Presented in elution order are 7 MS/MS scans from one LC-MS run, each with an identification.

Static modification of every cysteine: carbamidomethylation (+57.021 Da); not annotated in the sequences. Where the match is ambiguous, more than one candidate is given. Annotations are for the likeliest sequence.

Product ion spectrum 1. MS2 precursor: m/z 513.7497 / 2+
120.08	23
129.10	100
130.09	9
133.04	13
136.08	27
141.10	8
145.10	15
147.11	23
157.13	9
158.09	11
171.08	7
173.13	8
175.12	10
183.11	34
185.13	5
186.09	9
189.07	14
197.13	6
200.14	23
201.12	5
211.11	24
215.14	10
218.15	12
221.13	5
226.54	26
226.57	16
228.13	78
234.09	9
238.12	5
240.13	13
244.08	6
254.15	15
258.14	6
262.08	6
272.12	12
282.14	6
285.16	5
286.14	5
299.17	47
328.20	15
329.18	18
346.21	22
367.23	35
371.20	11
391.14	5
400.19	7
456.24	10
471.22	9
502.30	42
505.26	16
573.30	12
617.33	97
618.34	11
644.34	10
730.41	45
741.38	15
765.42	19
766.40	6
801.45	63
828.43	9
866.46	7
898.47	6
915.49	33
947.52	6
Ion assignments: 147.11 (y1+), 505.26 (y4+), 618.34 (y5+), 765.42 (y6+), 866.46 (y7+), 262.08 (b2+), 129.10 (y1-H2O+), 130.09 (y1-NH3+), 258.14 (y2-H2O+), 244.08 (b2-H2O+), 391.14 (b3-H2O+), 133.04 (a1+), 234.09 (a2+), 120.08 (imm. F)
Plausible peptides:
1) CTFLTQEK (probable, 90%)
Intensity explained: 21%
Order not fixed by the main ion series: T5-E7

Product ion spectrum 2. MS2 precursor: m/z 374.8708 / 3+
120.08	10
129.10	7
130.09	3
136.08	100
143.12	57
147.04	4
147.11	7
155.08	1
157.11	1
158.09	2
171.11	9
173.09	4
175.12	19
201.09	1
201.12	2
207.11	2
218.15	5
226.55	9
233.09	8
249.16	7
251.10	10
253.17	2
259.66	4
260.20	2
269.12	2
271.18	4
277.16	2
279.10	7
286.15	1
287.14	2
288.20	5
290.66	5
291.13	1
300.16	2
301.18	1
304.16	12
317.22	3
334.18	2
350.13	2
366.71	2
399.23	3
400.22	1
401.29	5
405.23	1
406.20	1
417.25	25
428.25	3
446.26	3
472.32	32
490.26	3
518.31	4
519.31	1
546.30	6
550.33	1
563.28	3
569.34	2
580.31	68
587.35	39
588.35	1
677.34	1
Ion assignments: 147.11 (y1+), 218.15 (y2+), 317.22 (y3+), 446.26 (y4+), 399.23 (b3+), 546.30 (b4+), 677.34 (b5+), 129.10 (y1-H2O+), 130.09 (y1-NH3+), 201.12 (y2-NH3+), 428.25 (y4-H2O+), 253.17 (b2-NH3+), 518.31 (a4+), 120.08 (imm. F)
Plausible peptides:
1) IREFMEVAK (probable, 90%)
Intensity explained: 11%
Order not fixed by the main ion series: I1-E3

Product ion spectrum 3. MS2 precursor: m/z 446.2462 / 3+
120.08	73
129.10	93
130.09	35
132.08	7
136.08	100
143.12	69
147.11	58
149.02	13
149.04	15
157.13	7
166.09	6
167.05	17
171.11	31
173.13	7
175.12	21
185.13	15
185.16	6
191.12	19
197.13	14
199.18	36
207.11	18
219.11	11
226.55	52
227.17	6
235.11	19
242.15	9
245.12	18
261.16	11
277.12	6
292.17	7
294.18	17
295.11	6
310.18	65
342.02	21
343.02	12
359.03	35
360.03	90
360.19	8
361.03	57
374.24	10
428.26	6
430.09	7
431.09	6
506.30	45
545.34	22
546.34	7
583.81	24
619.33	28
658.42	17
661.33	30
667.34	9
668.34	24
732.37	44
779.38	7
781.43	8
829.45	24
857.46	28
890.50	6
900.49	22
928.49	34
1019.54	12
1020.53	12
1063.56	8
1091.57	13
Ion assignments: 147.11 (y1+), 310.18 (y2+), 506.30 (y4+), 890.50 (y7+), 1019.54 (y8+), 583.81 (y9++), 619.33 (y10++), 171.11 (b2+), 928.49 (b8+), 129.10 (y1-H2O+), 130.09 (y1-NH3+), 292.17 (y2-H2O+), 143.12 (a2+), 900.49 (a8+), 360.19 (int PVY), 120.08 (imm. F), 136.08 (imm. Y)
Plausible peptides:
1) VAFEIRDPVYK (secure, 99%)
Intensity explained: 45%
Order not fixed by the main ion series: I5-D7

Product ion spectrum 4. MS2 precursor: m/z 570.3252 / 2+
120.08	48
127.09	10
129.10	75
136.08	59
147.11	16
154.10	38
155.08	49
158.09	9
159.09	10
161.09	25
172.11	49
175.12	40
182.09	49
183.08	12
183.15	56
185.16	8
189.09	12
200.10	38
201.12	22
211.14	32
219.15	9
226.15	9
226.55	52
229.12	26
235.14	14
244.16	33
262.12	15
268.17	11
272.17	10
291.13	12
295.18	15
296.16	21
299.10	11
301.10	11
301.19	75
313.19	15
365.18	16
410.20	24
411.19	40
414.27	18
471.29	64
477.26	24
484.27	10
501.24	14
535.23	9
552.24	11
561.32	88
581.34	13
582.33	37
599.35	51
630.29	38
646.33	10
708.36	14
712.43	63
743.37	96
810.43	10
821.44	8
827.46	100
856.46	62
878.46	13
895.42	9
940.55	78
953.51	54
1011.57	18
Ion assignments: 147.11 (y1+), 244.16 (y2+), 301.19 (y3+), 414.27 (y4+), 471.29 (y5+), 599.35 (y6+), 712.43 (y7+), 827.46 (y8+), 940.55 (y9+), 1011.57 (y10+), 200.10 (b2+), 313.19 (b3+), 129.10 (y1-H2O+), 226.15 (y2-H2O+), 582.33 (y6-NH3+), 810.43 (y8-NH3+), 182.09 (b2-H2O+), 183.08 (b2-NH3+), 295.18 (b3-H2O+), 296.16 (b3-NH3+), 410.20 (b4-H2O+), 411.19 (b4-NH3+), 172.11 (a2+), 561.32 (precursor-H2O++), 127.09 (int GP-CO), 155.08 (int GP), 201.12 (int LD-CO), 229.12 (int LD), 268.17 (int LGP)
Plausible peptides:
1) QALDIQGLGPK (secure, 99%)
Intensity explained: 56%
Order not fixed by the main ion series: none
Likely also present: TSPLIEYYR (2+, m/z 571.30): 175.12 (y1+), 189.09 (b2+), 501.24 (y3+), 630.29 (y4+), 743.37 (y5+), 856.46 (y6+), 953.51 (y7+)

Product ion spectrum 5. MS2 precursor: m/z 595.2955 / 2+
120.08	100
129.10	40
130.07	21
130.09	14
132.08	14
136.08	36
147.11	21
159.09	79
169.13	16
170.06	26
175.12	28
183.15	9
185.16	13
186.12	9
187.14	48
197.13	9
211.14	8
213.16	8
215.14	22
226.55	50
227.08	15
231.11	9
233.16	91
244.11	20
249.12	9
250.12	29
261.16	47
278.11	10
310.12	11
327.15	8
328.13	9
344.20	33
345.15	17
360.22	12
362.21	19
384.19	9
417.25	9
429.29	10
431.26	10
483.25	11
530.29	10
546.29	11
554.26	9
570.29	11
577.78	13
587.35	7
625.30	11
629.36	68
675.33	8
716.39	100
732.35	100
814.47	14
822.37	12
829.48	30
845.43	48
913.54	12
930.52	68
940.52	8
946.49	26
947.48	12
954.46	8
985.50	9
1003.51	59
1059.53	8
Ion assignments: 175.12 (y1+), 417.25 (y3+), 546.29 (y4+), 675.33 (y5+), 732.35 (y6+), 845.43 (y7+), 946.49 (y8+), 1003.51 (y9+), 244.11 (b2+), 345.15 (b3+), 985.50 (y9-H2O+), 327.15 (b3-H2O+), 159.09 (imm. W)
Plausible peptides:
1) WGTIGEELER (secure, 99%)
Intensity explained: 26%
Order not fixed by the main ion series: L8-E9
Likely also present: LFTISPTANVK (2+, m/z 595.84): 147.11 (y1+), 261.16 (b2+), 360.22 (y3+), 362.21 (b3+), 431.26 (y4+), 629.36 (y6+), 716.39 (y7+), 930.52 (y9+)

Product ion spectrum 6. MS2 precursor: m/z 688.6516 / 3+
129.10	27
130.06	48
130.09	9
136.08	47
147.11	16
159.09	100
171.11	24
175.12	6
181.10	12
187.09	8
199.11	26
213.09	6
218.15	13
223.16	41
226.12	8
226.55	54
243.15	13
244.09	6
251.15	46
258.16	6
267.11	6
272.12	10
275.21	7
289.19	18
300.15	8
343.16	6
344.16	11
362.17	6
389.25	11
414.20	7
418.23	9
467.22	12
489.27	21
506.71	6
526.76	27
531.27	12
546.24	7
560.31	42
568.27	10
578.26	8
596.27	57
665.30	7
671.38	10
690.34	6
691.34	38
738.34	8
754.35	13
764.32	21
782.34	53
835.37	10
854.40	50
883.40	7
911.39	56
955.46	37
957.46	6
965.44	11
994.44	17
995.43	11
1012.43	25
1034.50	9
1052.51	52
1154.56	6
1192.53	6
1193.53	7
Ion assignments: 147.11 (y1+), 218.15 (y2+), 289.19 (y3+), 418.23 (y4+), 489.27 (y5+), 560.31 (y6+), 691.34 (y7+), 854.40 (y8+), 955.46 (y9+), 1052.51 (y10+), 526.76 (y10++), 251.15 (b2+), 467.22 (b4+), 596.27 (b5+), 782.34 (b6+), 911.39 (b7+), 1012.43 (b8+), 129.10 (y1-H2O+), 130.09 (y1-NH3+), 1034.50 (y10-H2O+), 568.27 (y11-H2O++), 578.26 (b5-H2O+), 1192.53 (b10-H2O+), 223.16 (a2+), 754.35 (a6+), 883.40 (a7+), 171.11 (int TP-CO), 181.10 (int TP-H2O), 199.11 (int TP), 272.12 (int AAE), 300.15 (int TPT), 343.16 (int AAEA), 344.16 (int PTY-H2O), 362.17 (int PTY), 136.08 (imm. Y), 159.09 (imm. W), 1193.53 (b10-H2O+ isotope)
Plausible peptides:
1) HISEEWETPTYMAAEAAK (secure, 99%)
Intensity explained: 75%
Order not fixed by the main ion series: H1-I2, S3-E4

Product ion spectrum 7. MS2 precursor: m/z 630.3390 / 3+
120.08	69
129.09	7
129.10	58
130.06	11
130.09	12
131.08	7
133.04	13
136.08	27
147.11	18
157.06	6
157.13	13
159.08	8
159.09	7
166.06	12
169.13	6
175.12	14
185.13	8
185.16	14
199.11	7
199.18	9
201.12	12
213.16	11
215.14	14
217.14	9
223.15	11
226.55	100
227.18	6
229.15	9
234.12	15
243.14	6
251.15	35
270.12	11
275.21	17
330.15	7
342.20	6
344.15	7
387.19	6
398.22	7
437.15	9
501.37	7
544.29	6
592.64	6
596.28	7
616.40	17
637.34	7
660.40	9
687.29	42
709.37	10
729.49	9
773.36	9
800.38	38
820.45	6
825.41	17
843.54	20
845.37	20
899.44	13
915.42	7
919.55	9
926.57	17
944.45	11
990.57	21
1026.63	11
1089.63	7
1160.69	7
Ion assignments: 147.11 (y1+), 275.21 (y2+), 501.37 (y4+), 616.40 (y5+), 729.49 (y6+), 843.54 (y7+), 990.57 (y8+), 1089.63 (y9+), 592.64 (y14+++), 251.15 (b2+), 398.22 (b3+), 687.29 (b5+), 344.15 (b5++), 800.38 (b6+), 899.44 (b7+), 129.10 (y1-H2O+), 130.09 (y1-NH3+), 926.57 (y8-CH4SO+), 223.15 (a2+), 342.20 (int LDL), 437.15 (int FEC), 120.08 (imm. F), 133.04 (imm. C(cam))
Plausible peptides:
1) LHFECIVM[Oxidation]NLDLLKK (secure, 99%)
Intensity explained: 48%
Order not fixed by the main ion series: E4-C5

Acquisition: The sample was taken from Fervidobacterium pennivorans DSM 9078. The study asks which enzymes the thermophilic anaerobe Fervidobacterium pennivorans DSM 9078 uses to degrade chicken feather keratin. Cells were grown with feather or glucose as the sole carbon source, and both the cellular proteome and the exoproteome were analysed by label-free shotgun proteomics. The sample: strain: DSM 9078; genome: CP003260. Proteolysis was carried out with trypsin. Instrument = Orbitrap Exploris 480.